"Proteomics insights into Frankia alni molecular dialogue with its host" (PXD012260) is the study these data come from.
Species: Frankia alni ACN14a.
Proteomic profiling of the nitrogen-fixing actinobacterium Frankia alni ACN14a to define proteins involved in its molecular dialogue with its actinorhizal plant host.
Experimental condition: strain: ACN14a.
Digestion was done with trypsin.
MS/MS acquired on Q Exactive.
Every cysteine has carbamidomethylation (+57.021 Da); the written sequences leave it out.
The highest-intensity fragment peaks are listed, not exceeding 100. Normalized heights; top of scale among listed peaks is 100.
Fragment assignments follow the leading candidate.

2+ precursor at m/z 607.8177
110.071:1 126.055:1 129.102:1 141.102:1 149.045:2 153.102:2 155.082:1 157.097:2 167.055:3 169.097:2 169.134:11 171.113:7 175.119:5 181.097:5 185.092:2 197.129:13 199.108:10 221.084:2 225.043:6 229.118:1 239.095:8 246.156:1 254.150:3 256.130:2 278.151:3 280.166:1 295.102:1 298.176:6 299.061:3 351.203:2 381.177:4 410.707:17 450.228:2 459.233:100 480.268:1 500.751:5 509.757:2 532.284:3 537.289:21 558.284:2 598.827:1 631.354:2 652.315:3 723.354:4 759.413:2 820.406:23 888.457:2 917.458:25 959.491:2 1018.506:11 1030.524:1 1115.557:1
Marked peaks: imm. H (110.071); internal-PA-CO (141.102); internal-GP (155.082); internal-PA (169.097); a_2 (169.134); internal-PT-CO (171.113); y_1 (175.119); internal-PT-H2O (181.097); b_2 (197.129); internal-PT (199.108); y_2 (246.156); b_3-H2O (280.166); b_3 (298.176); internal-PPAD (381.177); y_8++ (410.707); y_9-H2O++ (450.228); y_9++ (459.233); y_4 (480.268); y_10-H2O++ (500.751); y_10++ (509.757); y_5 (537.289); y_11++ (558.284); y_6 (652.315); y_7 (723.354); y_8 (820.406); y_9 (917.458); y_10 (1018.506); y_11 (1115.557)
Rank 1: VPTPPADGPHAR
Match confidence: 0.99
Alternatives: -
Modifications: none
Precursor mass error: +0.4 ppm
Intensity explained: 83%
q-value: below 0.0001
Source protein: 3'-phosphate/5'-hydroxy nucleic acid ligase (FRAAL4283, Q0RHU8)
Location: 255-266
Measured neutral mass: 1213.621 Da
Residues whose order the peaks leave open: P9-H10
Probable second peptide in the scan: SPAAEQVAASQR (2+), giving b_2 (185.092); b_3 (256.130); y_5 (532.284); y_6 (631.354); y_7 (759.413); y_8 (888.457); y_9 (959.491); y_10 (1030.524)